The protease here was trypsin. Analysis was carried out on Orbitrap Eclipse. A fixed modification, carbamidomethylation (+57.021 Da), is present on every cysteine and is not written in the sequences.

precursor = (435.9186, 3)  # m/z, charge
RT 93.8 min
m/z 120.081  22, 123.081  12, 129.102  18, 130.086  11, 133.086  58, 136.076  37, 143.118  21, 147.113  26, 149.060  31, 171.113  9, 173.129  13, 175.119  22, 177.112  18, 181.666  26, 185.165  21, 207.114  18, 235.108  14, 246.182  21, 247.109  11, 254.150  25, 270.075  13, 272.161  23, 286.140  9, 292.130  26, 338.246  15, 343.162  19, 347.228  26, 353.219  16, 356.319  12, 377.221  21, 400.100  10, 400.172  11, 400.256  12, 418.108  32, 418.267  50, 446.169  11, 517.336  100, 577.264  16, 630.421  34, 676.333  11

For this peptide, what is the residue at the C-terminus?
That is lysine (K).

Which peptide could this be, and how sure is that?
YAGIGDVIVATVK
ID confidence: 99%

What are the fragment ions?
mz,ion
147.113,y1
246.182,y2
347.228,y3
418.267,y4
517.336,y5
630.421,y6
235.108,b2
292.130,b3
577.264,b6
676.333,b7
129.102,y1-18
130.086,y1-17
400.256,y4-18
207.114,a2
143.118,internal GI-28
171.113,internal GI
254.150,internal VAT-18
272.161,internal VAT
286.140,internal IGD
343.162,internal GIGD
136.076,imm. Y

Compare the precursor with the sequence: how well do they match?
The mass error is 0.0 ppm, as the calculated m/z is 435.9186.

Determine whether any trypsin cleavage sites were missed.
It has none.